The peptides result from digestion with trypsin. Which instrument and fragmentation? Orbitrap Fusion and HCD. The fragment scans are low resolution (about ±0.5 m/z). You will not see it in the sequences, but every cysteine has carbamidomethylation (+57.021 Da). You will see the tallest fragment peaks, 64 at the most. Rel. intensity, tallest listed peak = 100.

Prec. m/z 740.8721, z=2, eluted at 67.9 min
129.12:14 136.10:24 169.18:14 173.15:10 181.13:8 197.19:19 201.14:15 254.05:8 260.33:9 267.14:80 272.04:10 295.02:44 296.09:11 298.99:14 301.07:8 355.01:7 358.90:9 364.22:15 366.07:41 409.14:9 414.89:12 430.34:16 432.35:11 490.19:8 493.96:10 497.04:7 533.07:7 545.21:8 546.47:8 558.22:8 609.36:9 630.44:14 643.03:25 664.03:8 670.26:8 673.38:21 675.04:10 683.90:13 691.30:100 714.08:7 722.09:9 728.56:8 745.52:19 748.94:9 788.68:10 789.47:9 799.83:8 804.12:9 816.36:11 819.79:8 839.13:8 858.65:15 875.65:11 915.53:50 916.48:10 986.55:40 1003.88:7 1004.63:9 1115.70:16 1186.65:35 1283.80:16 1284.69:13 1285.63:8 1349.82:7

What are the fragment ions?
260.33 (y(2)), 430.34 (y(4)), 630.44 (y(6)), 745.52 (y(7)), 858.65 (y(8)), 915.53 (y(9)), 986.55 (y(10)), 493.96 (y(10)(2+)), 1115.70 (y(11)), 1186.65 (y(12)), 1349.82 (y(13)), 295.02 (b(2)), 366.07 (b(3)), 129.12 (y(1)-H2O), 728.56 (y(7)-NH3), 267.14 (a(2)), 136.10 (imm Y), 916.48 (y(9)+i)

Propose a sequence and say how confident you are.
MYAEAGLDAEGILK [very strong, 99%]

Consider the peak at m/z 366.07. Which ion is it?
The peak at m/z 366.07 comes from b(3), that is, the first 3 residues (MYA), charge 1+.

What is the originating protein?
1-deoxy-D-xylulose-5-phosphate synthase (dxs, A0A2N9ATQ0), residues 626 to 639; the same sequence is also encoded elsewhere (other genes: 1).

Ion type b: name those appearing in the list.
b2 and b3.

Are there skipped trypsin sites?
The peptide contains none.